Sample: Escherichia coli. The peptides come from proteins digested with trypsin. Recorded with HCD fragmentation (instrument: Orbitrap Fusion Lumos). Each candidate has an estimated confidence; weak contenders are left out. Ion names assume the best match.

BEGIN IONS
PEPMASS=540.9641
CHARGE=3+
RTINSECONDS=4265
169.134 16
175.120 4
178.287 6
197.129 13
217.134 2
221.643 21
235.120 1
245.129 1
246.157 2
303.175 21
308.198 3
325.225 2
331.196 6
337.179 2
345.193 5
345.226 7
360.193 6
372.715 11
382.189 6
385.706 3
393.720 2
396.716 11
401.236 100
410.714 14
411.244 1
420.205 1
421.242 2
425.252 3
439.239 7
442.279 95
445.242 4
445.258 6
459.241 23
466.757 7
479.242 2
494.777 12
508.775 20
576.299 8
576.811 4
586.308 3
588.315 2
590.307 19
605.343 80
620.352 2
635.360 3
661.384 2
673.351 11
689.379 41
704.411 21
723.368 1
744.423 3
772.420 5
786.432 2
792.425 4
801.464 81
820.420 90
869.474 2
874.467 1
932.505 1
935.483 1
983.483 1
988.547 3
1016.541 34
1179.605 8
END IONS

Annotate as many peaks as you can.
175.120 y(1) | 246.157 y(2) | 345.226 y(3) | 442.279 y(4) | 221.643 y(4)(2+) | 605.343 y(5) | 303.175 y(5)(2+) | 704.411 y(6) | 801.464 y(7) | 401.236 y(7)(2+) | 932.505 y(8) | 466.757 y(8)(2+) | 620.352 y(11)(2+) | 245.129 b(2) | 382.189 b(3) | 479.242 b(4) | 576.299 b(5) | 689.379 b(6) | 345.193 b(6)(2+) | 820.420 b(7) | 410.714 b(7)(2+) | 459.241 b(8)(2+) | 1016.541 b(9) | 508.775 b(9)(2+) | 1179.605 b(10) | 590.307 b(10)(2+) | 425.252 y(4)-NH3 | 588.315 y(5)-NH3 | 217.134 a(2) | 661.384 a(6) | 792.425 a(7) | 988.547 a(9) | 169.134 internal-PV-CO | 197.129 internal-PV | 235.120 internal-PH | 308.198 internal-PPL | 360.193 internal-PVY | 439.239 internal-PPLM | 445.258 internal-HPPL | 635.360 internal-PPLMPV | 673.351 internal-PHPPLM

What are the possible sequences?
- FPHPPLMPVYPVAR (0.99)

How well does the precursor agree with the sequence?
Expected m/z 540.9622; deviation +3.6 ppm.